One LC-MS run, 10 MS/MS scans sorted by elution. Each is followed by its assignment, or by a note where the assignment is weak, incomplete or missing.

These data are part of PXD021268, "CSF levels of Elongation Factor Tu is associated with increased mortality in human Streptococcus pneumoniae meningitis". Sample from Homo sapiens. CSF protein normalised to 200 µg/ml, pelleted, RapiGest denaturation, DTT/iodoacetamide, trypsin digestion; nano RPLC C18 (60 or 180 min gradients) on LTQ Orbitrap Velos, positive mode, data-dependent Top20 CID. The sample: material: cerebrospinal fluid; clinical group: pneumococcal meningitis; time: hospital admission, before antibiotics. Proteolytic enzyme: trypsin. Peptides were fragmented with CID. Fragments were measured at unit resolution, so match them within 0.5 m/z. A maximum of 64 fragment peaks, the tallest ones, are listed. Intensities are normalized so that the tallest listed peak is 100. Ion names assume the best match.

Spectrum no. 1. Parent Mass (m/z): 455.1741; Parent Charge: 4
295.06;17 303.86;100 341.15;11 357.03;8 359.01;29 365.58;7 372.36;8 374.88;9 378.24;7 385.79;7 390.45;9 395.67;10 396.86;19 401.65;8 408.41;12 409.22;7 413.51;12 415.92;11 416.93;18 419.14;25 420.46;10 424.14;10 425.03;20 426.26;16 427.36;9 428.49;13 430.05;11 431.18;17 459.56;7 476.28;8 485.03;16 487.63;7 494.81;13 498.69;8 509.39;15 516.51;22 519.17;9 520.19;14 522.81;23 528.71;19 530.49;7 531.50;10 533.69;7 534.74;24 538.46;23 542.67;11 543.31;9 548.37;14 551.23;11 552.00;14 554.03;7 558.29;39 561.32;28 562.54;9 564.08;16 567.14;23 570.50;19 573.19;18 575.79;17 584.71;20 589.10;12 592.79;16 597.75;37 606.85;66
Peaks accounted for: {"303.86": "y5^2", "372.36": "y6^2", "509.39": "y4", "558.29": "b14^3", "597.75": "b10-18^2", "606.85": "b10^2"}
Top candidate: TDTSHHDQDHPTFNK with a calcium ion in place of two protons (+37.947 Da); the site is not settled - good

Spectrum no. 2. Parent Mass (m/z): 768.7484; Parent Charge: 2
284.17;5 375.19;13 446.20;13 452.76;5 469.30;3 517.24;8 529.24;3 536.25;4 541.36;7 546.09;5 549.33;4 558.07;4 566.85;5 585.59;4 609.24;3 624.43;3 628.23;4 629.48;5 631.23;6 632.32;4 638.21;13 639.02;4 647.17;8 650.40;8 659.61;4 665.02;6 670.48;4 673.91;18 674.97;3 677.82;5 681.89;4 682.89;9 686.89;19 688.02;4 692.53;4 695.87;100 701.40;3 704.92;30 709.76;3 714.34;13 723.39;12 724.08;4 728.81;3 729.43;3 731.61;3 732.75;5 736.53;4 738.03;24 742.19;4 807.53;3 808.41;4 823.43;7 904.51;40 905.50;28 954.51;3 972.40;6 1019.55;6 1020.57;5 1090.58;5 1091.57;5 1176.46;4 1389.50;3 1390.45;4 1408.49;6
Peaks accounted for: {"536.25": "y4", "638.21": "y11^2", "714.34": "b6", "736.53": "y6", "823.43": "y7", "1176.46": "y10", "1390.45": "b12"}
Top candidate: TC(+57.02)VADESAENC(+57.02)DK plus a calcium ion in place of two protons (+37.947 Da), site not determined - good

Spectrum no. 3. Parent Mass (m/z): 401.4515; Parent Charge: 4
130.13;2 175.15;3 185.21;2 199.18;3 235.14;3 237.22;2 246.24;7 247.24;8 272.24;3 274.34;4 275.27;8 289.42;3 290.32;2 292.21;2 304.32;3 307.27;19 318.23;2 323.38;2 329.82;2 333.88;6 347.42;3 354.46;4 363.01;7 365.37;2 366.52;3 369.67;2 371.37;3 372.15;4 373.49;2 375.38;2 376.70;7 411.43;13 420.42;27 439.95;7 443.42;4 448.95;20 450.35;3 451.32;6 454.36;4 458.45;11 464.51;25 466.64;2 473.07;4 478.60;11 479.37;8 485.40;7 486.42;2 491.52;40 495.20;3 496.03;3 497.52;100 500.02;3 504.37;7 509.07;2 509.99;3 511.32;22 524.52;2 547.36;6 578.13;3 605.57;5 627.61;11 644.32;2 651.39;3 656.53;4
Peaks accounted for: {"175.15": "y1", "375.38": "y3", "411.43": "y7-18^2", "420.42": "y7^2", "478.60": "y12^3", "504.37": "y4"}
Top candidate: (+57.02)-LVHVEEPHTETVR - speculative / LVHVE(+57.02)EPHTETVR - speculative / LVHVEE(+57.02)PHTETVR - speculative / LVH(+57.02)VEEPHTETVR - speculative

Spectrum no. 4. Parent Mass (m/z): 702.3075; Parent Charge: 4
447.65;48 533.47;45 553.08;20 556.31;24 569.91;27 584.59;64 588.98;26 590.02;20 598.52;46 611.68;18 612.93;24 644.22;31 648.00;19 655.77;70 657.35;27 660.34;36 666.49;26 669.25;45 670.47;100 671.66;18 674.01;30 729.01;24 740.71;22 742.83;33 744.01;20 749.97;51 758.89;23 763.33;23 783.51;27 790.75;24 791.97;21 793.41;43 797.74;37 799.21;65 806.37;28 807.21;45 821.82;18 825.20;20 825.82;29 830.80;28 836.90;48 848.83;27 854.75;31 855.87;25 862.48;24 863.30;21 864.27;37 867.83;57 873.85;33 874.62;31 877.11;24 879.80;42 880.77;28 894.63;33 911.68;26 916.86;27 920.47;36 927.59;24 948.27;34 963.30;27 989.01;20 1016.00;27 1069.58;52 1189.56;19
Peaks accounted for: {"533.47": "y5", "556.31": "y10^2", "670.47": "y6", "671.66": "y6 M+1", "758.89": "b19^3", "783.51": "y7", "790.75": "b13^2", "799.21": "y20^3", "806.37": "y14^2", "836.90": "y21^3", "848.83": "b14^2", "911.68": "y8", "948.27": "b16^2"}
Top candidate: VAQLEAQC(+57.02)QEPC(+57.02)KDTVQIHDITGK and a calcium ion in place of two protons (+37.947 Da), position not fixed by the fragments - tentative

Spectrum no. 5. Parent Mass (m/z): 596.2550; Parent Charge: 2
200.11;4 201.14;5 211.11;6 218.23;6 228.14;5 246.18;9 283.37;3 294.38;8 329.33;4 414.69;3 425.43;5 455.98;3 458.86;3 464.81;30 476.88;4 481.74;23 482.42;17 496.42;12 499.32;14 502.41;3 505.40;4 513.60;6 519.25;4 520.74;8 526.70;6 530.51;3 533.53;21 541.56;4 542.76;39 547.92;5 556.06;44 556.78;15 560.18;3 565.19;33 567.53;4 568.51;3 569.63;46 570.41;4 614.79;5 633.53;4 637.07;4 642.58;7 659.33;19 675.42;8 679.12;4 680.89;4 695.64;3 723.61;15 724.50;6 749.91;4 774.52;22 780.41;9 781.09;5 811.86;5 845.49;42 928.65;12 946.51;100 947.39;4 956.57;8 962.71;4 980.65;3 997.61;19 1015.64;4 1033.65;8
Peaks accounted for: {"218.23": "a2", "228.14": "b2-18", "246.18": "b2", "294.38": "y2", "329.33": "b3-18", "425.43": "y3", "464.81": "y8-18^2", "496.42": "y4", "505.40": "a5", "533.53": "b5", "659.33": "y5", "774.52": "y6", "845.49": "y7", "928.65": "y8-18", "946.51": "y8", "947.39": "y8 M+1", "1015.64": "y9-18", "1033.65": "y9"}
Top candidate: (+57.02)-TSTADYAMFK - fair

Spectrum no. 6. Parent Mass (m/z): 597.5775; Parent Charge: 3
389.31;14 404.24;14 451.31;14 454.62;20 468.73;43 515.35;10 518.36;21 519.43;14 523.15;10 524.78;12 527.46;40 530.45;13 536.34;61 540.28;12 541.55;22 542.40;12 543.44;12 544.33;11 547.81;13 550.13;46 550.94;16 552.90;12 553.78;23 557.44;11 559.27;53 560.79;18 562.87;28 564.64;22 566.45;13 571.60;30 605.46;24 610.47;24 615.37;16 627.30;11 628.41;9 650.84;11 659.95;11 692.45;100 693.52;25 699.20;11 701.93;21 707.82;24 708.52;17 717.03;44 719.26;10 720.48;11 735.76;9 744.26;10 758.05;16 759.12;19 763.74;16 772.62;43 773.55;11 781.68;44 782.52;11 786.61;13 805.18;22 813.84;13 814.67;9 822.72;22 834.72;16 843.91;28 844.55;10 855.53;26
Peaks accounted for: none
Top candidate: unidentified

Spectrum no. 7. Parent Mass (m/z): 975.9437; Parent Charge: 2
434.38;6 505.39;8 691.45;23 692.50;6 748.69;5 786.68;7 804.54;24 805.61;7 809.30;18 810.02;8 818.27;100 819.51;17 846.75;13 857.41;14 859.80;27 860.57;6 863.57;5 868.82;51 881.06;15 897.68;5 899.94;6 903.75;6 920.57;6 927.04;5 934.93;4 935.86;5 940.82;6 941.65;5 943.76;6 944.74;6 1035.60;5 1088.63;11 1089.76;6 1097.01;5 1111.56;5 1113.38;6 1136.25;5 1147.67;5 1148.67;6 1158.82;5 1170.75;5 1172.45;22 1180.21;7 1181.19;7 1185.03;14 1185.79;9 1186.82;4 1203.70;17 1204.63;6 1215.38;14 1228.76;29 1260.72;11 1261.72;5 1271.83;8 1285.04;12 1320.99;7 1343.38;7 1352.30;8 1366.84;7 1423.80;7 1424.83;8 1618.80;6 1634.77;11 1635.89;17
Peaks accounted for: {"434.38": "y3", "505.39": "y4", "691.45": "y5", "692.50": "y5 M+1", "804.54": "y6", "805.61": "y6 M+1", "818.27": "y14^2", "863.57": "b8", "868.82": "y15^2", "1088.63": "y9", "1089.76": "y9 M+1", "1147.67": "b11", "1203.70": "y10", "1204.63": "y10 M+1", "1260.72": "b12", "1261.72": "b12 M+1", "1366.84": "y11", "1423.80": "y12", "1618.80": "b15", "1634.77": "y14"}
Top candidate: (+57.02)-ASTPNGYDNGIIWATWK - fair

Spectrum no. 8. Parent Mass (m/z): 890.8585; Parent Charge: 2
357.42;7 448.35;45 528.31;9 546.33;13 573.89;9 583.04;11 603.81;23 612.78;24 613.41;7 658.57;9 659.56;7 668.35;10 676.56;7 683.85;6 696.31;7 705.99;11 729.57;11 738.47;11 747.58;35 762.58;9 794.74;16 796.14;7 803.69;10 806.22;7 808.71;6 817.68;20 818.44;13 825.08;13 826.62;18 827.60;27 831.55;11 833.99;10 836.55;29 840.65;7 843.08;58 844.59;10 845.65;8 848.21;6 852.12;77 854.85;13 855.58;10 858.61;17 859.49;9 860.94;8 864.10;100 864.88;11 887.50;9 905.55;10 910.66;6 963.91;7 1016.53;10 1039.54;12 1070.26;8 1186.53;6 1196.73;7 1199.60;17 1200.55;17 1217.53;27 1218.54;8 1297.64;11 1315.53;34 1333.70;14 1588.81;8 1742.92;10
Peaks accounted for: none
Top candidate: unassigned

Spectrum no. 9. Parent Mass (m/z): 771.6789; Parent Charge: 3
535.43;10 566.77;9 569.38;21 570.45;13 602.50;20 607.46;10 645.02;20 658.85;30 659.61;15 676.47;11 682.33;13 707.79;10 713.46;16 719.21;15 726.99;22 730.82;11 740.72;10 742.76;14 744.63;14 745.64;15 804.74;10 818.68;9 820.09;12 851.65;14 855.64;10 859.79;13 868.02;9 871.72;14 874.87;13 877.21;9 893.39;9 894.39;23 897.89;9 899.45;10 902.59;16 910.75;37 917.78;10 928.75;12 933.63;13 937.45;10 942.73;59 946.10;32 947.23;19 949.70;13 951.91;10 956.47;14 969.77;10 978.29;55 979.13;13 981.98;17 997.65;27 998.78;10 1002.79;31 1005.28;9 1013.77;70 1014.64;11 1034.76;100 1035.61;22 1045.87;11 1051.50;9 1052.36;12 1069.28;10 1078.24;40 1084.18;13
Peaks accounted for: {"566.77": "b11^2", "569.38": "y5", "602.50": "b12^2", "658.85": "b13^2", "682.33": "y6", "942.73": "y17^2", "978.29": "y18^2", "997.65": "y9", "998.78": "y9 M+1", "1013.77": "y19^2", "1034.76": "b20^2", "1078.24": "y20^2", "1084.18": "b21^2"}
Top candidate: GTEAAGAM(+15.99)FLEAIPMSIPPEVK with a calcium ion in place of two protons (+37.947 Da); the site is not settled - tentative

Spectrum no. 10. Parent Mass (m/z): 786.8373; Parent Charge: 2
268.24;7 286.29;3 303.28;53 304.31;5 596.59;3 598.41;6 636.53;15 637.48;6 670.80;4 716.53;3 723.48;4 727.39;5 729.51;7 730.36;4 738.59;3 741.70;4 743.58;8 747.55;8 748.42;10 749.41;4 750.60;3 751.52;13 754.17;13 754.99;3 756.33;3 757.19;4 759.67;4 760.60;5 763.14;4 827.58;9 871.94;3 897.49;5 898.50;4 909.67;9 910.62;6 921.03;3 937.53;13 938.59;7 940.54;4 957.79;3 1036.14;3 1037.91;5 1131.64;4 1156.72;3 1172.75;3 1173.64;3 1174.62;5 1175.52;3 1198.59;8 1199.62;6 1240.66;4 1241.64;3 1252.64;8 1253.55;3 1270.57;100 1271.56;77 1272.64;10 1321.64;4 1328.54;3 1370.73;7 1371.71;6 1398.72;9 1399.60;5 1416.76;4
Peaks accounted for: {"286.29": "y3-17", "303.28": "y3", "598.41": "b5-18", "636.53": "y6", "637.48": "y6 M+1", "729.51": "b6", "730.36": "b6 M+1", "743.58": "y13^2", "937.53": "b8", "938.59": "b8 M+1", "940.54": "y9-17", "1173.64": "y11-18", "1174.62": "y11-17", "1175.52": "y11-17 M+1", "1252.64": "b11-18", "1253.55": "b11-18 M+1", "1270.57": "b11", "1271.56": "b11 M+1", "1321.64": "y12-17", "1370.73": "a13", "1398.72": "b13", "1399.60": "b13 M+1"}
Top candidate: SFFSFLGEAFDGAR, carrying a sodium ion in place of a proton (+21.982 Da) at an undetermined site - good